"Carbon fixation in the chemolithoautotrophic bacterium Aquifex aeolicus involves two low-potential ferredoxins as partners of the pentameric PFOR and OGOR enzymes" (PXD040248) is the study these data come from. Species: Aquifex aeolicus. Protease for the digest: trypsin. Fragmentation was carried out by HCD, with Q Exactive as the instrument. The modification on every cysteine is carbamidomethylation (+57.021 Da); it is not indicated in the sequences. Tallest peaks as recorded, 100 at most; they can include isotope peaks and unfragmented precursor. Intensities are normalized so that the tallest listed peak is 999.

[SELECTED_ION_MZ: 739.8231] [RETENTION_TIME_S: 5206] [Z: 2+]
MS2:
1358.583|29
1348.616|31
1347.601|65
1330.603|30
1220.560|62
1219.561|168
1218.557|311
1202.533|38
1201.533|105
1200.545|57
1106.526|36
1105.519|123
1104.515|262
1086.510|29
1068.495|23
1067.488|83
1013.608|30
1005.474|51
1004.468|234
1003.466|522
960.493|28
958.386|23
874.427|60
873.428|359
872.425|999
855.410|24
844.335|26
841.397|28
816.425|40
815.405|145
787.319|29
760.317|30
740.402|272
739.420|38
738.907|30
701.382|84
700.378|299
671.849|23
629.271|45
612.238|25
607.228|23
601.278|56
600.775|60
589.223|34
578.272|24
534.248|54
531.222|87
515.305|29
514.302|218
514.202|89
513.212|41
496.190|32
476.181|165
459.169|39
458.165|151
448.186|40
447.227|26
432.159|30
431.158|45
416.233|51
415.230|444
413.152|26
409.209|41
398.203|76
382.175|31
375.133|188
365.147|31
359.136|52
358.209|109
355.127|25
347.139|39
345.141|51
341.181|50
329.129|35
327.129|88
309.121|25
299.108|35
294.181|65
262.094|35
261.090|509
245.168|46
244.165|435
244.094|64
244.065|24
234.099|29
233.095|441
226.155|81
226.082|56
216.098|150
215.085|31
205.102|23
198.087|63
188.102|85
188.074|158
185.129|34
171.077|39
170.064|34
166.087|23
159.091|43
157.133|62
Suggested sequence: MENTMGDWVGNPK [secure]
Formula: C62H95N17O21S2
Calculated mass: 1477.6330 Da
Precursor mass error: -0.9 ppm
Share of listed intensity explained: 80%
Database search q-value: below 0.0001
Protein match: Outer membrane protein c (oprC, O66812)
Protein positions: 455-467
Species: Aquifex aeolicus
Neutral mass: 1477.632 Da
Stretches of unproven order: P12-K13
Peaks accounted for:
- 159.09: immonium W
- 188.10: int. NT-CO
- 198.09: int. NT-H2O
- 216.10: int. NT
- 226.08: int. EN-H2O
- 226.16: y(2)-H2O
- 233.10: a(2)
- 234.10: a(2) M+1
- 244.09: int. EN
- 244.17: y(2)
- 245.17: y(2) M+1
- 261.09: b(2)
- 262.09: b(2) M+1
- 327.13: int. ENT-H2O
- 341.18: y(3)-NH3
- 345.14: int. ENT
- 347.14: a(3)
- 358.21: y(3)
- 359.14: int. GDW
- 375.13: b(3)
- 398.20: y(4)-NH3
- 415.23: y(4)
- 416.23: y(4) M+1
- 448.19: a(4)
- 458.17: b(4)-H2O
- 459.17: b(4)-H2O M+1
- 476.18: b(4)
- 514.30: y(5)
- 515.31: y(5) M+1
- 600.78: y(11)-H2O++
- 601.28: y(11)-H2O++ M+1
- 607.23: b(5)
- 700.38: y(6)
- 701.38: y(6) M+1
- 815.41: y(7)
- 872.43: y(8)
- 873.43: y(8) M+1
- 874.43: y(8) M+2
- 1003.47: y(9)
- 1004.47: y(9) M+1
- 1005.47: y(9) M+2
- 1086.51: y(10)-H2O
- 1104.52: y(10)
- 1105.52: y(10) M+1
- 1106.53: y(10) M+2
- 1200.55: y(11)-H2O
- 1201.53: y(11)-NH3
- 1202.53: y(11)-NH3 M+1
- 1218.56: y(11)
- 1219.56: y(11) M+1
- 1220.56: y(11) M+2
- 1347.60: y(12)
- 1348.62: y(12) M+1